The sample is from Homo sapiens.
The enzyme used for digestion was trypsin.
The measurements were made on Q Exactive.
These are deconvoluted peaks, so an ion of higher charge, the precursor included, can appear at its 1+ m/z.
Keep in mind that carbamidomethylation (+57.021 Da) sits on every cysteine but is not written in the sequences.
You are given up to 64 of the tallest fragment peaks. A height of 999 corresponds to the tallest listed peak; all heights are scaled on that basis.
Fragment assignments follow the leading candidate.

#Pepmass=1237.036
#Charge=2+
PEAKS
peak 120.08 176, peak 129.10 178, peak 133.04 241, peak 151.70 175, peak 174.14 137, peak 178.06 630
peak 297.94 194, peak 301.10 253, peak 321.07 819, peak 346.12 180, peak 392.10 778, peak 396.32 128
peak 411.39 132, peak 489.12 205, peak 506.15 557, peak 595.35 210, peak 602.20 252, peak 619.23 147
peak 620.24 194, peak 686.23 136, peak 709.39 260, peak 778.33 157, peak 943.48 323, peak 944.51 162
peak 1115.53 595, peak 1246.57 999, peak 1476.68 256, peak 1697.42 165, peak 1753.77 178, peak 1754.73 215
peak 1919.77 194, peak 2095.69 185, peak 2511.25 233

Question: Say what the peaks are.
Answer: F immonium (120.08) | y1-H2O (129.10) | a1 (133.04) | b2 (321.07) | internal-CAN (346.12) | b3 (392.10) | b4-NH3 (489.12) | b4 (506.15) | y5 (595.35) | b5-NH3 (602.20) | b5 (619.23) | y6 (709.39) | y8 (943.48) | y10 (1115.53) | y11 (1246.57) | y13 (1476.68)

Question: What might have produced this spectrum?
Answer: CCANLTGGYMVMGDSFNTSLFK (99%)

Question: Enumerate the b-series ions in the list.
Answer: b2, b3, b4 and b5.